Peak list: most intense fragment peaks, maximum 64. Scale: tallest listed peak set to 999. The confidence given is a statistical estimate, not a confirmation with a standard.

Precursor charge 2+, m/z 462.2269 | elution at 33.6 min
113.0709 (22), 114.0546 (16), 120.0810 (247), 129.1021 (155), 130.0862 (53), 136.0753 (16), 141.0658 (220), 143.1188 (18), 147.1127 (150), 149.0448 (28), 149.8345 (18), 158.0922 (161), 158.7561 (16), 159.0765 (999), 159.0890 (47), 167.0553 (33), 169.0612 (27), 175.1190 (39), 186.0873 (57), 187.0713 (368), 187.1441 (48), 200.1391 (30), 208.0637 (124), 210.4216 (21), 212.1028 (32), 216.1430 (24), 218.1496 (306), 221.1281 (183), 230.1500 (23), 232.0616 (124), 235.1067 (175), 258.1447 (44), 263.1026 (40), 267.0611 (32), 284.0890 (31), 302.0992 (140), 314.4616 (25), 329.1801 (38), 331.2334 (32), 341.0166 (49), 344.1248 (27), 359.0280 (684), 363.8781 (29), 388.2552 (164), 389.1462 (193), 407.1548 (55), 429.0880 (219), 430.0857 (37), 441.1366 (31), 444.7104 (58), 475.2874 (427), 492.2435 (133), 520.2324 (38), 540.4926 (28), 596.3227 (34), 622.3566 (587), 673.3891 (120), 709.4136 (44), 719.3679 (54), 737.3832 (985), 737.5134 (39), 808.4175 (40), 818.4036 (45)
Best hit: N[Deamidated]ADFSGIAK
Est. probability: 99%
Share of listed intensity explained: 62%
Protein's organism: Homo sapiens
Residues the ladder does not order: none
Assignments:
113.0709 22 ?
114.0546 16 ?
120.0810 247 F immonium
129.1021 155 y1-H2O
130.0862 53 y1-NH3
136.0753 16 ?
141.0658 220 ?
143.1188 18 ?
147.1127 150 y1
149.0448 28 ?
149.8345 18 ?
158.0922 161 ?
158.7561 16 ?
159.0765 999 a2
159.0890 47 ?
167.0553 33 ?
169.0612 27 b2-H2O
175.1190 39 ?
186.0873 57 ?
187.0713 368 b2
187.1441 48 ?
200.1391 30 y2-H2O
208.0637 124 ?
210.4216 21 ?
212.1028 32 ?
216.1430 24 ?
218.1496 306 y2
221.1281 183 ?
230.1500 23 ?
232.0616 124 ?
235.1067 175 int. FS
258.1447 44 int. SGI
263.1026 40 int. DF
267.0611 32 ?
284.0890 31 b3-H2O
302.0992 140 b3
314.4616 25 ?
329.1801 38 int. SGIA
331.2334 32 y3
341.0166 49 ?
344.1248 27 ?
359.0280 684 ?
363.8781 29 ?
388.2552 164 y4
389.1462 193 ?
407.1548 55 int. DFSG
429.0880 219 ?
430.0857 37 ?
441.1366 31 ?
444.7104 58 ?
475.2874 427 y5
492.2435 133 ?
520.2324 38 ?
540.4926 28 ?
596.3227 34 ?
622.3566 587 y6
673.3891 120 ?
709.4136 44 ?
719.3679 54 y7-H2O
737.3832 985 y7
737.5134 39 ?
808.4175 40 y8
818.4036 45 ?

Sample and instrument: The sample material stems from Homo sapiens. Proteins were subjected to digestion with trypsin. The method of fragmentation was HCD.